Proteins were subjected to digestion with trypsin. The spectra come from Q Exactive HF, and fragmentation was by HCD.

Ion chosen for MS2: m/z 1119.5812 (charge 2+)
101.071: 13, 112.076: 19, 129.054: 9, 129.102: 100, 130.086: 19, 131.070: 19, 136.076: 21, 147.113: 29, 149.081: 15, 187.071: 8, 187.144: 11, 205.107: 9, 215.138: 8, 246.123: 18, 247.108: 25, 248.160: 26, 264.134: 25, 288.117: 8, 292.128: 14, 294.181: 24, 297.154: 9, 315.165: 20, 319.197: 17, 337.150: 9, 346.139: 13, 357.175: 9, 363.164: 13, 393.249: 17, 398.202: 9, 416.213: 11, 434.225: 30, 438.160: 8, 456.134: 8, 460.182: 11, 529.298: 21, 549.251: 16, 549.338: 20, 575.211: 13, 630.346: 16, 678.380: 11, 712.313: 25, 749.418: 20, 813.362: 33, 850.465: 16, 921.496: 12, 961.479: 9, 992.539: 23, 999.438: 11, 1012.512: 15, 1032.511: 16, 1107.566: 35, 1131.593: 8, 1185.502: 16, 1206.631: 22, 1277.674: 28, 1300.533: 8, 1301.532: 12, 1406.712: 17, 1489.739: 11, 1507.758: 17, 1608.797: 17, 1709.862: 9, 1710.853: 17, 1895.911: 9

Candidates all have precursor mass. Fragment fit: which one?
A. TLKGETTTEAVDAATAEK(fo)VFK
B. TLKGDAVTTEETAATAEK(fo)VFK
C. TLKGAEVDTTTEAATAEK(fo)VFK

Choice A (TLKGETTTEAVDAATAEK(fo)VFK).

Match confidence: 90%
Assigned peaks:
y1-H2O: 129.102
y1-NH3: 130.086
y1: 147.113
int(GE): 187.071
a2: 187.144
b2: 215.138
int(GET): 288.117
y2: 294.181
int(KGE-H2O): 297.154
int(KGE): 315.165
int(AEK(fo)): 357.175
y3: 393.249
int(KGET): 416.213
b5: 529.298
y4: 549.338
b6: 630.346
y5: 678.380
y6: 749.418
y7: 850.465
y8: 921.496
b9: 961.479
y9: 992.539
y19^2: 1012.512
b10: 1032.511
y10: 1107.566
b11: 1131.593
y11: 1206.631
y12: 1277.674
y13: 1406.712
b15: 1489.739
y14: 1507.758
y15: 1608.797
y16: 1709.862
y16+i: 1710.853
y18: 1895.911